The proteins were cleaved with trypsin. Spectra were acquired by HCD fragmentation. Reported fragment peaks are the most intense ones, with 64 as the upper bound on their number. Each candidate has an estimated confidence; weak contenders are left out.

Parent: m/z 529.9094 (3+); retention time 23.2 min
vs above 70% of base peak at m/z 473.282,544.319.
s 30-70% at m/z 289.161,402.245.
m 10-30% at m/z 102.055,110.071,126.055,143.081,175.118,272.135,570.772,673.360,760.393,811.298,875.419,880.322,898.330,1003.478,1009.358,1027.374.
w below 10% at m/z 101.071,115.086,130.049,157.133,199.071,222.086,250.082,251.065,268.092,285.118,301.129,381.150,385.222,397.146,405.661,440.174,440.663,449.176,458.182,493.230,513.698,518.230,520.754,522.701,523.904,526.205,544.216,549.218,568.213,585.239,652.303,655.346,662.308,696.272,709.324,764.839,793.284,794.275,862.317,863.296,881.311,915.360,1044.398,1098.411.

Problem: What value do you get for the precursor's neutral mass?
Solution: Using (m/z − 1.00728) × 3, the mass is 1586.706 Da.

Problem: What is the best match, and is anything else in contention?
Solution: (+42.01)-QNYHQDSEAAINR
ID confidence: confident, 99%

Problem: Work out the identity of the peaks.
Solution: 175.118 = y1 +R, 289.161 = y2 +N, 402.245 = y3 +I, 473.282 = y4 +A, 544.319 = y5 +A, 673.360 = y6 +E, 760.393 = y7 +S, 875.419 = y8 +D, 1003.478 = y9 +Q, 570.772 = y10^2 +H, 652.303 = y11^2 +Y, 709.324 = y12^2 +N, 285.118 = b2 +(+42.01)-QN, 585.239 = b4 +YH, 915.360 = b7 +QDS, 458.182 = b7^2, 1044.398 = b8 +E, 522.701 = b8^2, 272.135 = y2-NH3, 385.222 = y3-NH3, 655.346 = y6-H2O, 268.092 = b2-NH3, 568.213 = b4-NH3, 696.272 = b5-NH3, 811.298 = b6-NH3, 405.661 = b6-H2O^2, 898.330 = b7-NH3, 449.176 = b7-H2O^2, 1027.374 = b8-NH3, 513.698 = b8-H2O^2, 1098.411 = b9-NH3, 549.218 = b9-H2O^2, 143.081 = a1, 523.904 = parent-H2O^3, 301.129 = internal-YH, 381.150 = internal-HQD, 544.216 = internal-YHQD, 101.071 = immonium Q, 102.055 = immonium E, 110.071 = immonium H

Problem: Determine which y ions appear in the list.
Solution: y1, y2, y3, y4, y5, y6, y7, y8, y9, y10, y11 and y12.

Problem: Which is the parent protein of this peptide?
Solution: Ferritin heavy chain (FTH1, P02794), residues 11 to 23.

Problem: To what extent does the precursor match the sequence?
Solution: Expected m/z 529.9097; deviation -0.6 ppm.